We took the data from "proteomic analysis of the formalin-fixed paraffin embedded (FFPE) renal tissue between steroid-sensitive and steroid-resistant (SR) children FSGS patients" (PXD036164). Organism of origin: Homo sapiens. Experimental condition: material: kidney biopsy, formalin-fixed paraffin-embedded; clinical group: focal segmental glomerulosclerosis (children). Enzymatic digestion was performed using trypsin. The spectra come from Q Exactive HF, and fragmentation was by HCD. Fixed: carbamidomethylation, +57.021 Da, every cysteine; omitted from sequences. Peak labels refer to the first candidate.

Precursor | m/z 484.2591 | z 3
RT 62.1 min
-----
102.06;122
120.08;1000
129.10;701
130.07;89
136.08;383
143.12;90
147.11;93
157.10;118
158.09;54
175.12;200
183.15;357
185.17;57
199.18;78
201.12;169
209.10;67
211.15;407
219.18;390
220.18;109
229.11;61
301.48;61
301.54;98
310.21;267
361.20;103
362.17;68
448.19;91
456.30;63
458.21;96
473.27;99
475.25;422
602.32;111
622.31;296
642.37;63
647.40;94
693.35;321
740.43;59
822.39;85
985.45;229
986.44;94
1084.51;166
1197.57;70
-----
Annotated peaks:
175.12  y(1)
361.20  y(2)
475.25  y(3)
622.31  y(4)
693.35  y(5)
822.39  y(6)
985.45  y(7)
1084.51  y(8)
157.10  b(2)
158.09  y(1)-NH3
458.21  y(3)-NH3
129.10  a(2)
183.15  PL-CO internal
211.15  PL internal
310.21  VPL internal
473.27  PLVY internal
602.32  PLVYE internal
102.06  E immonium
120.08  F immonium
136.08  Y immonium
Proposed sequence: GVPLVYEAFNWR (confidence 99%)
Formula: C70H99N17O17
Monoisotopic mass: 1449.7405 Da
Precursor mass error: +10.3 ppm
Intensity explained: 74%
Bonds covered: 9 of 11
Taxon: Homo sapiens
Order not shown by the fragments: G1-V2, P3-L4